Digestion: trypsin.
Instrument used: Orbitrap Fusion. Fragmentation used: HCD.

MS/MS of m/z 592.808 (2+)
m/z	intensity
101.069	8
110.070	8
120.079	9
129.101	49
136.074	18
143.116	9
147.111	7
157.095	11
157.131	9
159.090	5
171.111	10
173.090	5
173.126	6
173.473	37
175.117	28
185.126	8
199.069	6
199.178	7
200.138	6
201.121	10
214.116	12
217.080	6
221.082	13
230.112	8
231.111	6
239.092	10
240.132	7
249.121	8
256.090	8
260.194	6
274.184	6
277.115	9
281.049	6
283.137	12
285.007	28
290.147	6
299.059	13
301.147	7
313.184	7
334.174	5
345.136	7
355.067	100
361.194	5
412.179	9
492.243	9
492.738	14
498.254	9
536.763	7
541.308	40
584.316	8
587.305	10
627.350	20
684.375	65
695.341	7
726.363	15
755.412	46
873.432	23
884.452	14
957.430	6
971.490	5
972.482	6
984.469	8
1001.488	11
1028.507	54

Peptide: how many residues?
Length: 11 residues.

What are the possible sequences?
(+43.01)-IGSEAGPQQVR - 0.85

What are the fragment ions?
y6+: 684.375
y10+: 1028.507
a1+: 129.101
y7+: 755.412
y1+: 175.117
y5+: 627.350
y8+: 884.452
b3-H2O+: 283.137
b2+: 214.116
b1+: 157.095
b4-H2O+: 412.179
imm Q: 101.069
b3+: 301.147
internal GSEA: 345.136
y2+: 274.184
y6-NH3++: 334.174
y9+: 971.490

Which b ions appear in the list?
b1, b2 and b3.

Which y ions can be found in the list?
y1, y2, y5, y6, y7, y8, y9 and y10.

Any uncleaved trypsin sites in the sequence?
It has none.